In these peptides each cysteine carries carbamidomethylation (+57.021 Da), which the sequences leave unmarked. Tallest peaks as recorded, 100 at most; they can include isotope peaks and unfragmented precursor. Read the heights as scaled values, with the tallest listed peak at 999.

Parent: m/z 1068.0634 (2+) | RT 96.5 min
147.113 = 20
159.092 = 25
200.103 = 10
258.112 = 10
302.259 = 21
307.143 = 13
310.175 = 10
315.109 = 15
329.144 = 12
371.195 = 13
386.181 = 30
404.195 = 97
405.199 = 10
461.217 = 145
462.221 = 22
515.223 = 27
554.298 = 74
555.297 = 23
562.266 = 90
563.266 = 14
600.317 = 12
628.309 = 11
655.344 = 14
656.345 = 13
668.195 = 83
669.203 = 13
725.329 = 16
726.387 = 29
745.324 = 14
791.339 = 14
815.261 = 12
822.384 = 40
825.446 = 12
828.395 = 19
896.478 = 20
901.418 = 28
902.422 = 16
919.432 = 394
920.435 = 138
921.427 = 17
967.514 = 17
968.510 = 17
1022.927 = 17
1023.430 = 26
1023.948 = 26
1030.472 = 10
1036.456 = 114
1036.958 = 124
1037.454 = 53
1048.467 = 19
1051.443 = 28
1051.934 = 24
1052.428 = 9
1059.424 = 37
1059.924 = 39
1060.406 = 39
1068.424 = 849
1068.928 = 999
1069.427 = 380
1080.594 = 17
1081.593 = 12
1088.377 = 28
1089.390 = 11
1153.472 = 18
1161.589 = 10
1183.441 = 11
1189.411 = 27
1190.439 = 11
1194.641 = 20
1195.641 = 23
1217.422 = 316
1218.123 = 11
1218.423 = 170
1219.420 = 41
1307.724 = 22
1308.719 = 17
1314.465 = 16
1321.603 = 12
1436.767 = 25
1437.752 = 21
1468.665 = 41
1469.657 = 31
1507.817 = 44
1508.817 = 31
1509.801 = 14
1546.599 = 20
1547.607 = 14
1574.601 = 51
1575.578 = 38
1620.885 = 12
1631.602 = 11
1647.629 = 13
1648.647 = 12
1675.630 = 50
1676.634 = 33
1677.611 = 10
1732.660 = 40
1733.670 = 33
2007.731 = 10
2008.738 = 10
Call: WAQEIAELNLAAVATPFYK
Match confidence: very strong, 99%
Other possibilities: none found
Formula: C101H151N23O28; Theoretical neutral mass: 2134.1099 Da; Bond coverage: 15 of 18; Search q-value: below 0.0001; From protein: Mitochondrial Processing Peptidase beta subunit (MPP, D8LCM5); Position in protein: 330-348; Protein's organism: Ectocarpus siliculosus; Observed mass: 2134.112 Da; Order taken from the database: W1-Q3, P16-F17
Peaks accounted for: 147.113 y1 | 159.092 W immonium | 310.175 y2 | 386.181 b3 | 515.223 b4 | 554.298 y4 | 555.297 y4 isotope | 628.309 b5 | 655.344 y5 | 726.387 y6 | 825.446 y7 | 828.395 b7 | 896.478 y8 | 967.514 y9 | 968.510 y9 isotope | 1080.594 y10 | 1081.593 y10 isotope | 1194.641 y11 | 1195.641 y11 isotope | 1307.724 y12 | 1308.719 y12 isotope | 1436.767 y13 | 1507.817 y14 | 1508.817 y14 isotope | 1620.885 y15

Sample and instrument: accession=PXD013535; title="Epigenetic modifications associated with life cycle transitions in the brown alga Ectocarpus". This sample is of Ectocarpus siliculosus origin. Recorded for this sample: strain: Ec32; material: histones from isolated nuclei; extract: acid-extracted histones, SDS-PAGE gel band, protease digest. The digestion used trypsin. How were the spectra acquired? On Q Exactive HF-X, using HCD.